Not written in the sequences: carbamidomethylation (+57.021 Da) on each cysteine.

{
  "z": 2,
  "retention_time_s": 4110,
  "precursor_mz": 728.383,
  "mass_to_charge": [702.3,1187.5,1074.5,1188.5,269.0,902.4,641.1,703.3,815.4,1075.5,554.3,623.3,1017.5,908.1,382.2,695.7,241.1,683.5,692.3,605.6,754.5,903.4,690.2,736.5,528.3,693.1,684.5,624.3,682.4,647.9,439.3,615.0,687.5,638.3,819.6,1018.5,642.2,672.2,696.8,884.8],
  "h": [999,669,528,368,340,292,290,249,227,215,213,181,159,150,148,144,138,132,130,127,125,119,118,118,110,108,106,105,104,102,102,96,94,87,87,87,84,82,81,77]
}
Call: (+26.02)-IELGDSLPDLETK (prob. 0.80); else other (prob. 0.20)
Precursor neutral mass: 1454.751 Da
Identified fragments: 241.1 = a(2) | 269.0 = b(2) | 382.2 = b(3) | 439.3 = b(4) | 554.3 = b(5) | 623.3 = b(6)-H2O | 702.3 = y(6) | 703.3 = y(6) isotope | 754.5 = b(7) | 815.4 = y(7) | 902.4 = y(8) | 903.4 = y(8) isotope | 1017.5 = y(9) | 1018.5 = y(9) isotope | 1074.5 = y(10) | 1075.5 = y(10) isotope | 1187.5 = y(11) | 1188.5 = y(11) isotope

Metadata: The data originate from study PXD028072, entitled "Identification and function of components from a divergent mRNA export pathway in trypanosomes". Sample source (organism): Trypanosoma cruzi Dm28c. Proteins were proteolysed with trypsin. Source instrument: LTQ Orbitrap XL ETD. Fragment tolerance: 0.5 m/z.